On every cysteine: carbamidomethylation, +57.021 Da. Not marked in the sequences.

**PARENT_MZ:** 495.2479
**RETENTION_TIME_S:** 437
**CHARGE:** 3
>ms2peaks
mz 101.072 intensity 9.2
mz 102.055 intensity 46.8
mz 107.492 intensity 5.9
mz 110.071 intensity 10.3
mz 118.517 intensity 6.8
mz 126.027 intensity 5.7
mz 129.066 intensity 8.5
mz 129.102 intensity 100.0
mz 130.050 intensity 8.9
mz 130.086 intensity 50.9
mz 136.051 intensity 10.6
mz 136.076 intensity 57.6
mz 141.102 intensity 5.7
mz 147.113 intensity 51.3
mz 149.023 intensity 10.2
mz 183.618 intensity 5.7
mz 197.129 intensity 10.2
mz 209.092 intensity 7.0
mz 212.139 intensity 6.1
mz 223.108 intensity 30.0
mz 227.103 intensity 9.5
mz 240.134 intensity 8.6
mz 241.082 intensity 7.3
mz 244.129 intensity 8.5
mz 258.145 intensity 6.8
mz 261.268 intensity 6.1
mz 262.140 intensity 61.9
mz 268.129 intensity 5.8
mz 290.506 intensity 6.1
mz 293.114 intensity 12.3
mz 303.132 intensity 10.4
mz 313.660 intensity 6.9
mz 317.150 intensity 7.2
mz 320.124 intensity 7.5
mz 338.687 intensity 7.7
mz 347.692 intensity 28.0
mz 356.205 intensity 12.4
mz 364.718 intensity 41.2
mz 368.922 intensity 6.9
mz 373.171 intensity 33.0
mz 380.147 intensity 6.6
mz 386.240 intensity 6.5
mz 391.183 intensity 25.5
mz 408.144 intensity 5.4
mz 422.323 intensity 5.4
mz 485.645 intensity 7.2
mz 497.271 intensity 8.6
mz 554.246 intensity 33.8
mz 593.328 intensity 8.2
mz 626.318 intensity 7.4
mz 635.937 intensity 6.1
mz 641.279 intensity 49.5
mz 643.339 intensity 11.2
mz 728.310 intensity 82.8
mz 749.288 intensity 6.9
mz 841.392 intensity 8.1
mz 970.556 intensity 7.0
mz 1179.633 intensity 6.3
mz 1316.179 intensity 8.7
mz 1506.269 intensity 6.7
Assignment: KKEEQLSSYEDK (confidence 0.99)
Modifications: none
Precursor mass error: +1.1 ppm
Explained intensity: 66%
Cleavages seen: 10 of 11
Source protein: DNA repair protein RAD50 (Rad50, P70388)
Protein's organism: Mus musculus
Observed mass: 1482.722 Da
Identified fragments: y1 at 147.11 | y2 at 262.14 | y3 at 391.18 | y4 at 554.25 | y5 at 641.28 | y6 at 728.31 | y7 at 841.39 | b2^2 at 129.10 | b3 at 386.24 | b4^2 at 258.15 | b5 at 643.34 | y1-NH3 at 130.09 | y2-H2O at 244.13 | y3-H2O at 373.17 | b4-H2O at 497.27 | b5-NH3 at 626.32 | b5-NH3^2 at 313.66 | int. YE at 293.11 | int. SYE at 380.15 | int. YED at 408.14 | Imm-Q at 101.07 | Imm-E at 102.06 | Imm-Y at 136.08

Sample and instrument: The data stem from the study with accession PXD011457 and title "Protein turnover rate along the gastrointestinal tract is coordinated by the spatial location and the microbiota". The sample analysed here came from Mus musculus. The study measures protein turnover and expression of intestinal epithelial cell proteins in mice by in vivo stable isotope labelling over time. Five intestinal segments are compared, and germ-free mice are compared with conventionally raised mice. Enzymatic digestion was performed using trypsin. Fragmentation used: HCD.